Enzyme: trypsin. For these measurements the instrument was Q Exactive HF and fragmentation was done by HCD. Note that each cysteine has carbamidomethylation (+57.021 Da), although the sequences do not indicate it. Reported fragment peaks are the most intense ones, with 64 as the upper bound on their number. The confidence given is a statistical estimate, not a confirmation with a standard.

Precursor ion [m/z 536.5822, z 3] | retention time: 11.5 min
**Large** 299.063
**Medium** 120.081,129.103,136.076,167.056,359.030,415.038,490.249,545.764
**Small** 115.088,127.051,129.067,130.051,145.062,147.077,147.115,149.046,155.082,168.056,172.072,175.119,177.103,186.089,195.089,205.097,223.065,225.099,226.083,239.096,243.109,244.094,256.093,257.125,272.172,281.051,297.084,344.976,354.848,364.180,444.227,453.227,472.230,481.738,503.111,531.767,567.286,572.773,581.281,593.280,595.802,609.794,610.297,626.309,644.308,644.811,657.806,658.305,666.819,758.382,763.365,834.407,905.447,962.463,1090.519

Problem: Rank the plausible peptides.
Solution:
- FGQGVHHAAGQAGNEAG | almost certain

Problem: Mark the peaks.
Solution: 120.081 [imm(F)] | 129.067 [y2-H2O] | 147.077 [y2] | 177.103 [a2] | 205.097 [b2] | 243.109 [internal GQG] | 257.125 [internal AGQ] | 453.227 [b9^2] | 481.738 [b10^2] | 545.764 [b11^2] | 572.773 [b12-NH3^2] | 581.281 [b12^2] | 609.794 [b13^2] | 610.297 [b13^2+i] | 626.309 [b6] | 657.806 [b14-H2O^2] | 658.305 [b14-NH3^2] | 666.819 [b14^2] | 763.365 [b7] | 834.407 [b8] | 905.447 [b9] | 962.463 [b10] | 1090.519 [b11]